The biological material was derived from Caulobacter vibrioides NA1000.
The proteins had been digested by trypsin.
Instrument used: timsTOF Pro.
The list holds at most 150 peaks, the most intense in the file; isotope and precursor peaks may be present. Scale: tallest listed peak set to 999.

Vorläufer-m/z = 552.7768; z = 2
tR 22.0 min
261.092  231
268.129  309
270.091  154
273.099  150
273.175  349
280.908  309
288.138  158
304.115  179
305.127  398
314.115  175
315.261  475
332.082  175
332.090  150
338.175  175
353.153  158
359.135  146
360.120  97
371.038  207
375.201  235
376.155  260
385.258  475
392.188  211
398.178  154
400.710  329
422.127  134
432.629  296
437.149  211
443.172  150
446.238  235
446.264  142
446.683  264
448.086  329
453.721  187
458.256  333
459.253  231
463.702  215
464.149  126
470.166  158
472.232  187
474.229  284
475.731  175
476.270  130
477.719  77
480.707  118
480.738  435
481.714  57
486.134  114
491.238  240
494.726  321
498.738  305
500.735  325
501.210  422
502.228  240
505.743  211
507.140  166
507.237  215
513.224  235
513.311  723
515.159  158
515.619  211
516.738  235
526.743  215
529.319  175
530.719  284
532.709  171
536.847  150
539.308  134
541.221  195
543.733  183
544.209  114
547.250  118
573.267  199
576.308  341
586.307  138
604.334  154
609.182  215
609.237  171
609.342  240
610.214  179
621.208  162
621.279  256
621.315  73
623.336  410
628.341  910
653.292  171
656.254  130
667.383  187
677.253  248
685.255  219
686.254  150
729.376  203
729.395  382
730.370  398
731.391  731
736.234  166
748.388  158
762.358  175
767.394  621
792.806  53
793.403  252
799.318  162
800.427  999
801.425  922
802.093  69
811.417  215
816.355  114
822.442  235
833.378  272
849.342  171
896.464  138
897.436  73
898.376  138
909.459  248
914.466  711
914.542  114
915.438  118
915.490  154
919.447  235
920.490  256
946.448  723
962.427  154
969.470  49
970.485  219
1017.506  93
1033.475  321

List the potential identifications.
* W[+3.9949]NATDQIPR (0.90)

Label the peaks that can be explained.
y7+ (800.427), y7+ iso1 (801.425), y5+ (628.341), y4+ (513.311), y8+ (914.466), y3+ (385.258), b2+ (305.127), y6+ (729.395), y7++ (400.710), b7+ (833.378), b3+ (376.155), b3-NH3+ (359.135), y8-H2O+ (896.464), b7-NH3+ (816.355), y8-NH3+ (897.436)

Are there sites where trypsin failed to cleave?
It has none.